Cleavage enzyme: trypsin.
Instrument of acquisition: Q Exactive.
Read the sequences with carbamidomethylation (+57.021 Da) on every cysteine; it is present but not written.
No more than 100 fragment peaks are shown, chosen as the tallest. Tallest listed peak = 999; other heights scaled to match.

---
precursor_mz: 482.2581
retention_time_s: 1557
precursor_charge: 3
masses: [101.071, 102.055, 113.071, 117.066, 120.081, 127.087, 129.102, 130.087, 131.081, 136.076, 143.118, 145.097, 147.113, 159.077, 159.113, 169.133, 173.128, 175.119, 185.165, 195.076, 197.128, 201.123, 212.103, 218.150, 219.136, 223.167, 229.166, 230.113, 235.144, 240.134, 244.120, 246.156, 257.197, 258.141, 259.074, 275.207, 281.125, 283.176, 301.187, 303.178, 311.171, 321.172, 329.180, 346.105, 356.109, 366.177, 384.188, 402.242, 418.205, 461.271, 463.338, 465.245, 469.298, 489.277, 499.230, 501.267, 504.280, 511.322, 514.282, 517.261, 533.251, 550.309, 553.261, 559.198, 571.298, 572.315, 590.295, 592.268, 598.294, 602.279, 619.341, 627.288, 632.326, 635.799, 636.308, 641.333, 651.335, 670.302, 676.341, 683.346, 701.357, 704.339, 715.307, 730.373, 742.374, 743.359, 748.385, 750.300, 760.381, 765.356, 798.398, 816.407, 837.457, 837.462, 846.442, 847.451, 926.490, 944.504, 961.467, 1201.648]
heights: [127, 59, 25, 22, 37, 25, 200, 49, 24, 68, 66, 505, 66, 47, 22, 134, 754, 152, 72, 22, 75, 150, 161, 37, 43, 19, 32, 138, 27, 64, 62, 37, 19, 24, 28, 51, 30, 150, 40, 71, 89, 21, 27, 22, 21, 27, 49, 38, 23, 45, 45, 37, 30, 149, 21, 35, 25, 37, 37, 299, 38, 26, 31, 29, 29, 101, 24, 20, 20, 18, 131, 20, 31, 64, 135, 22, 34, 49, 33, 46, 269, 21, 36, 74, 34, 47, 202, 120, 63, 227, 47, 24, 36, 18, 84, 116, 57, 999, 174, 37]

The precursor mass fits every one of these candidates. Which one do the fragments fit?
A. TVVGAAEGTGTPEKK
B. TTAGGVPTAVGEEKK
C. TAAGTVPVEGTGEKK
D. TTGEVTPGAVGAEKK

C
Compare the matched b and y ions: 3 for A, 2 for B, 9 for C and 3 for D.

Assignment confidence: secure
Fragment assignments:
immonium E	102.055
y1-H2O	129.102
y1-NH3	130.087
a2	145.097
y1	147.113
internal AGT-H2O	212.103
internal AGT	230.113
y2-H2O	257.197
y2	275.207
b5-H2O	384.188
y4	461.271
b6	501.267
y6	619.341
y7-H2O	730.373
y7	748.385
y8	847.451
y9-H2O	926.490
y9	944.504
y12	1201.648
Likely co-fragmented peptide: SIQEDAVAK, 2+, precursor 480.75. Ions: b2 201.123, y2 218.150, b3 329.180, y6 632.326, b7 743.359, y7 760.381